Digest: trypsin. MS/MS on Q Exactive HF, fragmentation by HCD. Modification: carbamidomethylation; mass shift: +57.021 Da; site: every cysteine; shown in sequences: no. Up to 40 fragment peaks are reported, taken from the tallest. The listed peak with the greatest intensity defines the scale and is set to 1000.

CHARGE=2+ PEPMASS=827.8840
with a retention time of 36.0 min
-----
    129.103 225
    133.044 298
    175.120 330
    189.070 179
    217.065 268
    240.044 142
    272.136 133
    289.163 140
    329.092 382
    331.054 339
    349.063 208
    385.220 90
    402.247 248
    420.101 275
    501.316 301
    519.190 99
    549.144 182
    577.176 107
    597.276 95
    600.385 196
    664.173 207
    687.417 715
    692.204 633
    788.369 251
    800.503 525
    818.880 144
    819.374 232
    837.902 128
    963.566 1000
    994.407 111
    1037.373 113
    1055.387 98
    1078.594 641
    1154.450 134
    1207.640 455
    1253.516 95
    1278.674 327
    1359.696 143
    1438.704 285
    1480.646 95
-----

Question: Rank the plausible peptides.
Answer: M[Oxidation]S[Dehydrated]CAEDYLSVVLNR - high

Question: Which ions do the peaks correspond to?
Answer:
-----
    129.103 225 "unknown"
    133.044 298 "imm(C(cam))"
    175.120 330 "y1"
    189.070 179 "a2"
    217.065 268 "b2"
    240.044 142 "unknown"
    272.136 133 "y2-NH3"
    289.163 140 "y2"
    329.092 382 "unknown"
    331.054 339 "unknown"
    349.063 208 "unknown"
    385.220 90 "y3-NH3"
    402.247 248 "y3"
    420.101 275 "unknown"
    501.316 301 "y4"
    519.190 99 "unknown"
    549.144 182 "unknown"
    577.176 107 "b5"
    597.276 95 "unknown"
    600.385 196 "y5"
    664.173 207 "unknown"
    687.417 715 "y6"
    692.204 633 "b6"
    788.369 251 "unknown"
    800.503 525 "y7"
    818.880 144 "p-H2O(2+)"
    819.374 232 "p-NH3(2+)"
    837.902 128 "unknown"
    963.566 1000 "y8"
    994.407 111 "unknown"
    1037.373 113 "b9-H2O"
    1055.387 98 "b9"
    1078.594 641 "y9"
    1154.450 134 "b10"
    1207.640 455 "y10"
    1253.516 95 "b11"
    1278.674 327 "y11"
    1359.696 143 "unknown"
    1438.704 285 "y12"
    1480.646 95 "b13"
-----

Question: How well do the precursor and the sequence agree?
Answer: The mass error is +2.6 ppm, as the calculated m/z is 827.8818.

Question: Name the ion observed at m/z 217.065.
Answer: The signal at m/z 217.065 corresponds to b2, namely the first 2 residues (MS), charge 1+.

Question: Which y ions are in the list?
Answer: y1, y2, y3, y4, y5, y6, y7, y8, y9, y10, y11 and y12.

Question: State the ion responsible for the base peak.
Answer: Ion y8 is the peak at m/z 963.566: the last 8 residues (YLSVVLNR), charge 1+.